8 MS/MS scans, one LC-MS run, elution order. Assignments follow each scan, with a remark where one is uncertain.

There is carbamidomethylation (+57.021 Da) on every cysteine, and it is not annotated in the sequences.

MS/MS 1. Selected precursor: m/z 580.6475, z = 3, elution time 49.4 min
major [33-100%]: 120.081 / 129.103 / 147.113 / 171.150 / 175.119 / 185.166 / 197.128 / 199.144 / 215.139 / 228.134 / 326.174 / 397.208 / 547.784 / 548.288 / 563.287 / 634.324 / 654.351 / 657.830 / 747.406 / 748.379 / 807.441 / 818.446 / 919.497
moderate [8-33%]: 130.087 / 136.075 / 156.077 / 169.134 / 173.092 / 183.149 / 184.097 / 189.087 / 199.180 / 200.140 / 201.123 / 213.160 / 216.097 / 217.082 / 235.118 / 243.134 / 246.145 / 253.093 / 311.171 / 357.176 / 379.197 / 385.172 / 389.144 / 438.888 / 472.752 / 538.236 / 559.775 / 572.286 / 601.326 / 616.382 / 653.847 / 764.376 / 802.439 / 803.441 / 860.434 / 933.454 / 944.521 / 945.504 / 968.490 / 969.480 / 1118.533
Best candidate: VVLNPVNAGQPLHASSH
Confidence: highly likely
Modifications: none
Molecular formula: C76H122N24O23
Precursor mass error: +5.3 ppm
Cleavage: one end was not made by the enzyme
What each peak is: [(171.150, "a2"), (199.144, "b2"), (748.379, "y7"), (657.830, "y13^2"), (559.775, "y11^2"), (933.454, "y9"), (538.236, "y5"), (1118.533, "y11"), (156.077, "y1")]

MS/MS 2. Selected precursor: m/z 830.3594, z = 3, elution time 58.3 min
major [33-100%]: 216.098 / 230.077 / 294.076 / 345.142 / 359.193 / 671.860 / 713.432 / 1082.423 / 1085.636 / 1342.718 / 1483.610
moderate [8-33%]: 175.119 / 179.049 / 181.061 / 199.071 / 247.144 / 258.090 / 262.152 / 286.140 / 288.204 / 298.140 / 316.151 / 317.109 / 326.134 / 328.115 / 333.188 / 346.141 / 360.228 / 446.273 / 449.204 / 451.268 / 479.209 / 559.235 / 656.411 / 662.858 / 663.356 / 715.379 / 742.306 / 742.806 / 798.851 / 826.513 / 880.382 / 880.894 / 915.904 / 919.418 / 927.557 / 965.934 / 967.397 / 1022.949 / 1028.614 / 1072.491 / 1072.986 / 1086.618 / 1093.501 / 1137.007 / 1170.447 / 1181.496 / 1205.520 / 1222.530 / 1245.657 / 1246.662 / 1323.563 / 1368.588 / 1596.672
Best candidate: SQEVDVAYICTESSSHEDYIR isolated at M+1
Confidence: highly likely
Modifications: only the fixed ones
Molecular formula: C104H158N28O41S
What each peak is: [(216.098, "b2"), (1483.610, "y12"), (345.142, "b3"), (915.904, "y15^2"), (1323.563, "y11"), (1022.949, "y17^2"), (1093.501, "y9"), (175.119, "y1"), (742.806, "y12^2 isotope"), (288.204, "y2"), (1072.986, "y18^2 isotope"), (328.115, "b3-NH3"), (880.382, "y14^2"), (798.851, "y13^2"), (1205.520, "y10-NH3"), (451.268, "y3"), (449.204, "internal DVAY"), (199.071, "b2-NH3"), (1596.672, "y13"), (1222.530, "y10"), (286.140, "internal DVA"), (1137.007, "y19^2"), (742.306, "y12^2"), (1072.491, "y18^2"), (919.418, "y7"), (559.235, "b5")]

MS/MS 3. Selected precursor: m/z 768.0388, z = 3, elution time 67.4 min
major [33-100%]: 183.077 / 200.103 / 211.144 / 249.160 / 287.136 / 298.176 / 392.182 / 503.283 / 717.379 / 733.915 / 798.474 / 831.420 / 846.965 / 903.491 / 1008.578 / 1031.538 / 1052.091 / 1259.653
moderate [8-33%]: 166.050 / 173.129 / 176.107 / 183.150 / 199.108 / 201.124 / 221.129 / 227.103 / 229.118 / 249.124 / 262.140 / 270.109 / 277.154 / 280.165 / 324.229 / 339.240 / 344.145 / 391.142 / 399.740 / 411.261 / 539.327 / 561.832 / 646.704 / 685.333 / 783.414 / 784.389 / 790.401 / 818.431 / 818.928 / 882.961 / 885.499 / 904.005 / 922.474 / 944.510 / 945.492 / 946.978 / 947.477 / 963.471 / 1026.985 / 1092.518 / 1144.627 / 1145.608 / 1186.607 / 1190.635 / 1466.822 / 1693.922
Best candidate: FTCEQALQ(deam)HPWIAGDTALDK
Confidence: more likely than not
Could also be: FTCEQ(deam)ALQHPWIAGDTALDK - less likely; FTCEQALQHPWIAGDTALDK isolated at M+1 - less likely
What each peak is for the first candidate: [(903.491, "y9"), (1186.607, "y11"), (685.333, "y18^3"), (790.401, "y8"), (221.129, "a2"), (818.928, "y15^2"), (947.477, "y17^2"), (882.961, "y16^2"), (783.414, "y14^2"), (262.140, "y2"), (249.124, "b2"), (391.142, "b3-H2O")]

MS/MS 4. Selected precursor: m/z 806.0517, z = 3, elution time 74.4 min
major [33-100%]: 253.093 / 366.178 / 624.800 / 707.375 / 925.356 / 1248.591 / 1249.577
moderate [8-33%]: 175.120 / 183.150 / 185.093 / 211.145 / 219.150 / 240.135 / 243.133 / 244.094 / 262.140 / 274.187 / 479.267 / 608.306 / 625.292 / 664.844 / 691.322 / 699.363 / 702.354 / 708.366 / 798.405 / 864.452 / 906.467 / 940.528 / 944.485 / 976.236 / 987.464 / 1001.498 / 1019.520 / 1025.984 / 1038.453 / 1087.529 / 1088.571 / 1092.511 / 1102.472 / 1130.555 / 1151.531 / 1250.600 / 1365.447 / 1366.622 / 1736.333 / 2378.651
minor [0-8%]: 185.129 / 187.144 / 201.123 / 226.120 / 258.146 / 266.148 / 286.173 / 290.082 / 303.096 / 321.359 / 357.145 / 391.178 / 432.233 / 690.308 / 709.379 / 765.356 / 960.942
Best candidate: DHIIEVVGSSMPLIGDHQD(-h2o)EDK
Confidence: about even
Could also be: DHIIEVVGSSMPLIGD(-h2o)HQDEDK - about even
What each peak is for the first candidate: [(253.093, "b2"), (1248.591, "y11"), (366.178, "b3"), (624.800, "y11^2"), (707.375, "b6"), (925.356, "y8"), (608.306, "b5"), (1038.453, "y9"), (183.150, "internal PL-CO"), (1019.520, "b10-H2O"), (211.145, "internal PL"), (243.133, "internal IE"), (1151.531, "y10"), (479.267, "b4"), (240.135, "b4^2"), (262.140, "y2"), (1025.984, "y19^2"), (960.942, "y18-NH3^2"), (432.233, "b8^2"), (690.308, "y12^2"), (391.178, "y3")]

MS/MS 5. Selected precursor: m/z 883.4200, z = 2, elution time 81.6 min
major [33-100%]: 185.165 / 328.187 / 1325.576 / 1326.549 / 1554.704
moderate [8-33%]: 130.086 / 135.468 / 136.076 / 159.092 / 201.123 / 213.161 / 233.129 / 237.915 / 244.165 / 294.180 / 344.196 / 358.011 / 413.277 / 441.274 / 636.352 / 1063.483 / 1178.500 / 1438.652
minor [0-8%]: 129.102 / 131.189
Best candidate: VIDIFDTD(-h2o)GNGEVDFK
Confidence: less likely
Could also be: VIDIFDTDGNGEVD(-h2o)FK - less likely; VIDIFDT(-h2o)DGNGEVDFK - less likely
What each peak is for the first candidate: [(328.187, "b3"), (185.165, "a2"), (1325.576, "y12"), (1178.500, "y11"), (213.161, "b2"), (1438.652, "y13"), (413.277, "a4"), (441.274, "b4"), (1063.483, "y10"), (294.180, "y2"), (130.086, "y1-NH3"), (129.102, "y1-H2O")]

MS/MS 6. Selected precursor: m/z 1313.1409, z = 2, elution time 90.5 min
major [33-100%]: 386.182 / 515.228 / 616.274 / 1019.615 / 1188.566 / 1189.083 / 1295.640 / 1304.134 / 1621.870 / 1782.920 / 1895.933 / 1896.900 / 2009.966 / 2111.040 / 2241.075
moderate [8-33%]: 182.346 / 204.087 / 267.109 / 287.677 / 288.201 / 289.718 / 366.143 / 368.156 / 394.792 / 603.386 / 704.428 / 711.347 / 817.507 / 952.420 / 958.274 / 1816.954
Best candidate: TFHETLN(deam)CCGSNALTTLTTTILR
Confidence: more likely than not
Could also be: TFHETLNCCGSNALTTLTTTILR isolated at M+1 - less likely; TFHETLNCCGSN(deam)ALTTLTTTILR - less likely
What each peak is for the first candidate: [(1304.134, "p-H2O^2"), (1189.083, "y21^2"), (1896.900, "y17"), (386.182, "b3"), (515.228, "b4"), (2111.040, "y19"), (1621.870, "y15"), (1019.615, "y9"), (2009.966, "y18"), (616.274, "b5"), (711.347, "b6-H2O"), (817.507, "y7"), (704.428, "y6"), (952.420, "b17-H2O^2"), (267.109, "internal HE"), (603.386, "y5"), (368.156, "internal HET"), (288.201, "y2")]

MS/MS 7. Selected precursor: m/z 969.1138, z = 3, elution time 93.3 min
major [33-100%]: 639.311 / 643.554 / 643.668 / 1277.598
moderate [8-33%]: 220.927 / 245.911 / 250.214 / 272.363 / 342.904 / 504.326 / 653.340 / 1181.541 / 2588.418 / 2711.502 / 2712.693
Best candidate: KEM(ox)GLCWKEVAYLGN(deam)EVSDEECLK isolated at M+1
Confidence: less likely
Could also be: KEM(ox)GLCWKEVAYLGNEVSDEECLK isolated at M+2 - less likely; KEMGLCW(ox)KEVAYLGNEVSDEECLK isolated at M+2 - less likely
What each peak is for the first candidate: [(639.311, "b10^2"), (1277.598, "b10")]

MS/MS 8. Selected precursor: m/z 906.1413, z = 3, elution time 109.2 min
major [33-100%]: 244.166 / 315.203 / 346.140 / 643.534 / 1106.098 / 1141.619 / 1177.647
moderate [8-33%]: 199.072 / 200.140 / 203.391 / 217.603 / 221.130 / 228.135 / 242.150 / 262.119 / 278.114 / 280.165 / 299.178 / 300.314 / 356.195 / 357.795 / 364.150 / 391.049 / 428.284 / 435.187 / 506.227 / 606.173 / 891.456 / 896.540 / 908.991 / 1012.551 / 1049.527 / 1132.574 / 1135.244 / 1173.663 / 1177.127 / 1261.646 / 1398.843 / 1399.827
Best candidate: DTFAATASQLHSN(deam)VVNYVQQILAPK
Confidence: more likely than not
Could also be: DTFAATASQ(deam)LHSNVVNYVQQILAPK - less likely
What each peak is for the first candidate: [(244.166, "y2"), (1141.619, "y21^2"), (346.140, "b3-H2O"), (315.203, "y3"), (1106.098, "y20^2"), (1173.663, "y10"), (435.187, "b4"), (1177.127, "y22^2"), (364.150, "b3"), (428.284, "y4"), (228.135, "internal VQ"), (242.150, "internal QL"), (278.114, "internal NY"), (199.072, "b2-H2O"), (506.227, "b5"), (356.195, "internal VQQ"), (200.140, "internal VQ-CO")]

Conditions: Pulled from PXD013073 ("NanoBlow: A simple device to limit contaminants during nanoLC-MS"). The specimen is from Mus musculus. Recorded for this sample: material: brain tryptic digest; dose: 100 ng peptide injected. Proteins were subjected to digestion with trypsin. Instrument = Q Exactive; fragmentation = HCD.